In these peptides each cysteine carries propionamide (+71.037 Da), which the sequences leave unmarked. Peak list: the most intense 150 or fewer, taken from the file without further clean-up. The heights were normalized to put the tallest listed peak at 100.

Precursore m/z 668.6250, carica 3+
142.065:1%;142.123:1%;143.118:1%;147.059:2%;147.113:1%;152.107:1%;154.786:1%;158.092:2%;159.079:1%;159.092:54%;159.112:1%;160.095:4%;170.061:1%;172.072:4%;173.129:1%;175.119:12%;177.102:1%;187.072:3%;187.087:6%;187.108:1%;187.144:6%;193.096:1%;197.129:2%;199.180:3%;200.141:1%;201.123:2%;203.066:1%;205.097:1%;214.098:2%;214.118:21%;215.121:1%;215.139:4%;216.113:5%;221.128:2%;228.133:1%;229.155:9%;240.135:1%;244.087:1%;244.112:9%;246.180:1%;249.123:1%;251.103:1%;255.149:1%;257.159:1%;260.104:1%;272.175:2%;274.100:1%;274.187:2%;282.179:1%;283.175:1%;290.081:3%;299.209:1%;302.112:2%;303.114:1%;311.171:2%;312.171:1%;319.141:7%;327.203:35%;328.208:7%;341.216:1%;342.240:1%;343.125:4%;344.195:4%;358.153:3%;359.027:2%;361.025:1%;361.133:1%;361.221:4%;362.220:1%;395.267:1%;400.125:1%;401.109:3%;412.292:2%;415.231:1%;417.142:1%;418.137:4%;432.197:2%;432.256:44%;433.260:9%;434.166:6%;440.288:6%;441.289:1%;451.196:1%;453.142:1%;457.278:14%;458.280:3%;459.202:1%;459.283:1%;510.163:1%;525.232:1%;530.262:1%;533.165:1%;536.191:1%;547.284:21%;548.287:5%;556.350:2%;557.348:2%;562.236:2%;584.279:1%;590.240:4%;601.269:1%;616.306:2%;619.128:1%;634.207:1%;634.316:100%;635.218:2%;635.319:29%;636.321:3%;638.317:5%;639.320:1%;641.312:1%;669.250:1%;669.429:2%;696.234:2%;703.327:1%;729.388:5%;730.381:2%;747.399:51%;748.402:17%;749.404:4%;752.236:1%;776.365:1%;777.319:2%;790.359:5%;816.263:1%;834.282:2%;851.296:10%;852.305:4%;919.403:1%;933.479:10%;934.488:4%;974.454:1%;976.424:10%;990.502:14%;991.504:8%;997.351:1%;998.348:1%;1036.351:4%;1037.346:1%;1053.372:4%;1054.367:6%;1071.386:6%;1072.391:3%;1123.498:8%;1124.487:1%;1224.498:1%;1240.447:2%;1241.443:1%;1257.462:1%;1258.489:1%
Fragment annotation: 158.092 [y1-NH3], 159.092 [imm. W], 159.112 [internal SV-CO], 160.095 [imm. W isotope], 172.072 [b2], 173.129 [internal LS-CO], 175.119 [y1], 177.102 [internal GF-CO], 187.072 [internal DA], 187.108 [internal SV], 201.123 [internal LS], 203.066 [internal SD], 205.097 [internal GF], 257.159 [y2-NH3], 274.187 [y2], 290.081 [internal CD], 302.112 [b3-NH3], 303.114 [internal QC], 319.141 [b3], 344.195 [y3-NH3], 361.133 [internal SDAS], 361.221 [y3], 415.231 [y4-NH3], 417.142 [b4-NH3], 418.137 [internal DQC], 432.256 [y4], 433.260 [y4 isotope], 434.166 [b4], 453.142 [internal CDY], 510.163 [internal CDYG], 530.262 [y5-NH3], 533.165 [internal DQCD], 547.284 [y5], 548.287 [y5 isotope], 616.306 [y6-H2O], 634.316 [y6], 635.319 [y6 isotope], 636.321 [y6 2nd isotope], 729.388 [y7-H2O], 747.399 [y7], 748.402 [y7 isotope], 749.404 [y7 2nd isotope], 851.296 [b7], 852.305 [b7 isotope], 933.479 [y8], 934.488 [y8 isotope], 990.502 [y9], 991.504 [y9 isotope], 1053.372 [b9-H2O], 1054.367 [b9-NH3], 1071.386 [b9], 1072.391 [b9 isotope], 1240.447 [b10-NH3], 1241.443 [b10-NH3 isotope], 1257.462 [b10]
Top hit: NGFDQCDYGWLSDASVR
Match confidence: firm
Lower-ranked matches: none
Error: +2.6 ppm; Bonds covered: 13 of 16; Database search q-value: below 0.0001; Source protein: Versican core protein (VCAN, P13611); Protein positions: 289-305; Taxon: Homo sapiens; Neutral mass: 2002.853 Da; Stretches of unproven order: N1-G2, Q5-D7

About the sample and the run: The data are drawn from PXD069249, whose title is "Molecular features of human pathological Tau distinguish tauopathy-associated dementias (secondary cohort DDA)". organism=Homo sapiens. Sample conditions: material: brain tissue, Brodmann area 39; extract: sarkosyl-insoluble fraction; clinical group: progressive supranuclear palsy. Proteolysis: trypsin. Which instrument and fragmentation? Q Exactive HF and HCD.